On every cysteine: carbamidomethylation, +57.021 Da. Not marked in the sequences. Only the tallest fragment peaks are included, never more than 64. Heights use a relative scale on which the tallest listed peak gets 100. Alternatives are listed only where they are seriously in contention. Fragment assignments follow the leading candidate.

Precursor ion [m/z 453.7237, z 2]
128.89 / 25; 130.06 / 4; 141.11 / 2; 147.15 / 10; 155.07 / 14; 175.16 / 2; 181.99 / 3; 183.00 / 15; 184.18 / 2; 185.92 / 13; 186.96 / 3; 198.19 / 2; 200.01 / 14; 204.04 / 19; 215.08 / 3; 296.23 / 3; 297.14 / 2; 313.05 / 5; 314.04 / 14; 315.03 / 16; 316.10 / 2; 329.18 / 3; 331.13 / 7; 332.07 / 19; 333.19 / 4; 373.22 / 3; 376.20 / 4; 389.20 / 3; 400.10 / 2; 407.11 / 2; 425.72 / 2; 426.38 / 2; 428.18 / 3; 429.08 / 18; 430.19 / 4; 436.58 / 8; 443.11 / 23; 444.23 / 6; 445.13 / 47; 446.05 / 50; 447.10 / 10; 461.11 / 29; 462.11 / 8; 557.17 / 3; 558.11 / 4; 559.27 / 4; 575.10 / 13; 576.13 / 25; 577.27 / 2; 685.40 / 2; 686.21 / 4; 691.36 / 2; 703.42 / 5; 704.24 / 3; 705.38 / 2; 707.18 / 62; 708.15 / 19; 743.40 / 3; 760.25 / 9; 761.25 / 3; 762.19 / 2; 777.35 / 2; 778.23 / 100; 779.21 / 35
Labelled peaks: y1+ 147.15, y2+ 204.04, y3+ 332.07, y4+ 461.11, y5+ 576.13, y6+ 707.18, y7+ 778.23, b2+ 200.01, b3+ 331.13, b4+ 446.05, b5+ 575.10, b7+ 760.25, y2-H2O+ 185.92, y3-NH3+ 315.03, y4-H2O+ 443.11, b2-H2O+ 181.99, b2-NH3+ 183.00, b3-H2O+ 313.05, b4-H2O+ 428.18, b4-NH3+ 429.08, b5-H2O+ 557.17, b6-NH3+ 686.21, b3-NH3+ or y3-H2O+ 314.04, b4-NH3+ M+1 430.19, y4-H2O+ M+1 444.23, b4+ M+1 447.10, y4+ M+1 462.11, y5+ M+1 577.27, y6+ M+1 708.15, y7+ M+1 779.21
Suggested sequence: KAMDEQGK 99%
Molecular formula: C36H63N11O14S | Matched intensity: 76% | Source protein: DNA-binding protein H-NS (hns, P0ACG0) | Residues: 121-128 | Organism: Escherichia coli | Neutral mass: 905.433 Da | Order not fixed by the main ion series: none

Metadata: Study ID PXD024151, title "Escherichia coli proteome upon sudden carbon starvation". The sample under study is from Escherichia coli. Sample conditions: material: cells. Proteins were proteolysed with trypsin. Acquisition details: instrument LTQ Orbitrap Elite, fragmentation CID. The fragment scans are low resolution (about ±0.5 m/z).